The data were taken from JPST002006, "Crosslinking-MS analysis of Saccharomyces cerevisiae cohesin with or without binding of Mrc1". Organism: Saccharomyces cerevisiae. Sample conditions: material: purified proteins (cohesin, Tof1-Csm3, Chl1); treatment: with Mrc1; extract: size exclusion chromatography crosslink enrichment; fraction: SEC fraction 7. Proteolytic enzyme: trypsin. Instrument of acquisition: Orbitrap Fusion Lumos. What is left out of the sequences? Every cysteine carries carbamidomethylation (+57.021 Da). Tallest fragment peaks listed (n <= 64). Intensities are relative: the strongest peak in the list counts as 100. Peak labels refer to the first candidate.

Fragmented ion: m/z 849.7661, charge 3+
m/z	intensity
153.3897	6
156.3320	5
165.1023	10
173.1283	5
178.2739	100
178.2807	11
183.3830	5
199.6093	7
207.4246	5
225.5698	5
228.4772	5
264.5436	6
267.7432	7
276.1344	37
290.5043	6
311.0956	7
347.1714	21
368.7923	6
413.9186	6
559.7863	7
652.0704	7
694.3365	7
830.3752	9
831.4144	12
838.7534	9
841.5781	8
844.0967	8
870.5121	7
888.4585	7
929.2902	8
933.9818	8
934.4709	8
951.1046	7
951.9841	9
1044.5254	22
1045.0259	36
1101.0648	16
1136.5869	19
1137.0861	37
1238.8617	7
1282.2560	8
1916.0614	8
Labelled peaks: {"b2+": 276.1344, "b3+": 347.1714, "y9++": 559.7863, "parent-NH3+++": 844.0967, "y16++": 1044.5254, "y16++ isotope": 1045.0259, "y17++": 1101.0648, "y18++": 1136.5869, "y18++ isotope": 1137.0861}
Sequence: FQALWQLYHLEQQKEELTDK
ID confidence: about even
Neutral mass: 2546.276 Da